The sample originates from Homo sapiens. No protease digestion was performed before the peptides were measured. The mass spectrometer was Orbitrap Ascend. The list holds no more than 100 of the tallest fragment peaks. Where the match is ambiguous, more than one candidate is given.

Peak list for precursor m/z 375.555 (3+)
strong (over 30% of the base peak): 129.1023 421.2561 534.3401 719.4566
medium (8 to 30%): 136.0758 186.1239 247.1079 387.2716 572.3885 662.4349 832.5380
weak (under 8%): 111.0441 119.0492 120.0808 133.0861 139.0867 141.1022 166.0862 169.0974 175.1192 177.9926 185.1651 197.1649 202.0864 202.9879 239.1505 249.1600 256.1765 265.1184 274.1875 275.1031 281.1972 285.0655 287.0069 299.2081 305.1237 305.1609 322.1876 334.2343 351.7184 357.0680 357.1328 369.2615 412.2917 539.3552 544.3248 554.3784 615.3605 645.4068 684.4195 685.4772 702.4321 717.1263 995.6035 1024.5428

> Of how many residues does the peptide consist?
9 residues long.

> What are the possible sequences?
EYLGKLVRF
Chance of being right: 0.99

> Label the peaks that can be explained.
y4 (534.34), y6 (719.46), y3 (421.26), Imm-Y (136.08), internal GK (186.12), y7 (832.54), y5 (662.43), y2 (322.19), y5-NH3 (645.41), a2 (265.12), internal LGK (299.21), y2-NH3 (305.16), Imm-F (120.08), internal LVR (369.26), y6-NH3²⁺ (351.72), b2-H2O (275.10), internal LGKL (412.29), y8 (995.60), y6-NH3 (702.43), internal VR (256.18), y1 (166.09)

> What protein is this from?
S-adenosylmethionine-dependent nucleotide dehydratase RSAD2 (RSAD2, Q8WXG1), residues 134 to 142.

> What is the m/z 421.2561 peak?
The ion at m/z 421.2561 is y3, corresponding to the last 3 residues (VRF), charge 1+.

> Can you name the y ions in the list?
y1, y2, y3, y4, y5, y6, y7 and y8.